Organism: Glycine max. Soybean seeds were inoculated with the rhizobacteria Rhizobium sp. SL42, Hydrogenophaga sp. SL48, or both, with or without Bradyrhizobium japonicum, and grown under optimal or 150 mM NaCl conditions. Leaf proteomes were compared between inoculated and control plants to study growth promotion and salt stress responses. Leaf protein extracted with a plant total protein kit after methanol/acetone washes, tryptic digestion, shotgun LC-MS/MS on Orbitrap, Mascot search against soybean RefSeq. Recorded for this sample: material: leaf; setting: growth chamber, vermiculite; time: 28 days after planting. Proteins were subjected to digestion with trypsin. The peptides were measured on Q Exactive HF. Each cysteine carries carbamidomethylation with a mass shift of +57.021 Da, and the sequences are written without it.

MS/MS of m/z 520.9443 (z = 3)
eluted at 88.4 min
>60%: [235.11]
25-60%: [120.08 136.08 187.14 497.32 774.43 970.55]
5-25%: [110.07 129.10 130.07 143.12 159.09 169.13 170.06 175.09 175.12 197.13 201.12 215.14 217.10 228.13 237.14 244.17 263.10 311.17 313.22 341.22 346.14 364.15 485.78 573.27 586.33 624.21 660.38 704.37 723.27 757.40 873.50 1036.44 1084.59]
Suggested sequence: DFTLNPVNYPRPK
Estimated probability: 0.99
Mods: none | Precursor error: +0.9 ppm | Order taken from the database: D1-F2, P10-R11, P12-K13
Ion assignments: y2 +PK (244.17), y4 +PR (497.32), y5 +Y (660.38), y6 +N (774.43), y7 +V (873.50), y8 +P (970.55), y8(2+) (485.78), y9 +N (1084.59), b2 +DF (263.10), b3 +T (364.15), y1-H2O (129.10), y6-NH3 (757.40), b3-H2O (346.14), b5-H2O (573.27), a2 (235.11), internal PV-CO (169.13), internal TL-CO (187.14), internal PV (197.13), internal TL (215.14), internal LN (228.13), internal NPV (311.17), F immonium (120.08), Y immonium (136.08)